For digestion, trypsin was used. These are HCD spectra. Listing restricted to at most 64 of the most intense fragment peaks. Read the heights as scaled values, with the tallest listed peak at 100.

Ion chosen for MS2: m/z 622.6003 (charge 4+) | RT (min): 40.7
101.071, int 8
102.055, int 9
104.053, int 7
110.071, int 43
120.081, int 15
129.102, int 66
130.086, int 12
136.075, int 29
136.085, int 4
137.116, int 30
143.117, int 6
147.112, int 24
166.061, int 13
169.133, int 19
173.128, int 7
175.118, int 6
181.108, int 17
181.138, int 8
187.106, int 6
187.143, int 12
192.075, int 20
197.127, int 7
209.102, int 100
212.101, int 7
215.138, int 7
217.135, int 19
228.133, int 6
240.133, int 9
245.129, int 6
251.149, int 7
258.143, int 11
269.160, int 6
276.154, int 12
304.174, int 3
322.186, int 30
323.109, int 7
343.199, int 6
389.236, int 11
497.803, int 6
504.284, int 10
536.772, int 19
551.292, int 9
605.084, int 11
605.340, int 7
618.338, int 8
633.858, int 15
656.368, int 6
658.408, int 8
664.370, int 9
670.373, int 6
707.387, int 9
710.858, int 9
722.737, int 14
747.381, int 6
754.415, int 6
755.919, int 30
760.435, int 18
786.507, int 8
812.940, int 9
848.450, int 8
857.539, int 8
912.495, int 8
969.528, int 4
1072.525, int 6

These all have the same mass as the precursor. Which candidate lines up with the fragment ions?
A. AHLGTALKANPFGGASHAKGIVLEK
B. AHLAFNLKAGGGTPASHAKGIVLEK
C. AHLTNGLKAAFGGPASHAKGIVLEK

Selected: A, AHLGTALKANPFGGASHAKGIVLEK.

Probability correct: 99%
Peak assignments:
- Imm-E, 102.055
- Imm-H, 110.071
- Imm-F, 120.081
- y1-18, 129.102
- y1-17, 130.086
- y1, 147.112
- a2, 181.108
- b2, 209.102
- internal NP, 212.101
- internal PF, 245.129
- internal HL, 251.149
- y2-18, 258.143
- y2, 276.154
- b3-18, 304.174
- b3, 322.186
- internal LGTA, 343.199
- y3, 389.236
- y9(2+), 497.803
- y15(3+), 504.284
- b6, 551.292
- y12(2+), 605.340
- prec-17(4+), 618.338
- y13(2+), 633.858
- y6, 658.408
- b7, 664.370
- y14(2+), 707.387
- y22(3+), 722.737
- b16(2+), 747.381
- y15(2+), 755.919
- y23(3+), 760.435
- y7, 786.507
- y16(2+), 812.940
- y17(2+), 848.450
- y8, 857.539
- y18(2+), 912.495